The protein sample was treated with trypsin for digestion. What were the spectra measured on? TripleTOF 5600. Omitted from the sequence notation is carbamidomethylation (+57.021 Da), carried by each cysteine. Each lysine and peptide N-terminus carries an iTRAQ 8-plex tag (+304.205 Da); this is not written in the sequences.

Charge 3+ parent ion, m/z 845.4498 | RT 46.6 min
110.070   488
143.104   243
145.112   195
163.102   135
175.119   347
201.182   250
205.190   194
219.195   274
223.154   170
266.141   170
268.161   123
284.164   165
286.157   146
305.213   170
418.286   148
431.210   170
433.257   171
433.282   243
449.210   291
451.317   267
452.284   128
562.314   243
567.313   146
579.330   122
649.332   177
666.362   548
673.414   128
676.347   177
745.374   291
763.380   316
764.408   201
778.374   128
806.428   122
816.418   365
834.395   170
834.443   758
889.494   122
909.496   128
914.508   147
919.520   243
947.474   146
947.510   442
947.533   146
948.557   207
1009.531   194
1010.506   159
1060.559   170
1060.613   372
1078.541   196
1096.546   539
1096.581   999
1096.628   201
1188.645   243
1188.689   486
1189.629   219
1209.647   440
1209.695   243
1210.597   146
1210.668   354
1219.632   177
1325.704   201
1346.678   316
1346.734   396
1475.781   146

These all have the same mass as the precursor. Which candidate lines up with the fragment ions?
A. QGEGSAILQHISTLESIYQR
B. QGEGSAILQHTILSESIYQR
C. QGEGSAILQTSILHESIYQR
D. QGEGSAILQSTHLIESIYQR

Select A (QGEGSAILQHISTLESIYQR). b and y ions that find a matching peak: 12 for A, 10 for B, 8 for C and 8 for D.

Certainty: 0.98
Ion assignments:
imm H: 110.070
y1: 175.119
tag ion: 305.213
int(STLE): 431.210
y3-NH3: 449.210
y4: 579.330
y5-NH3: 649.332
y5: 666.362
b4: 676.347
b5-H2O: 745.374
b5: 763.380
y6-NH3: 778.374
b6-H2O: 816.418
a7: 919.520
b7: 947.510
y8: 1009.531
b8: 1060.613
y9-H2O: 1078.541
y9: 1096.546
b9: 1188.645
y10: 1209.647
b10: 1325.704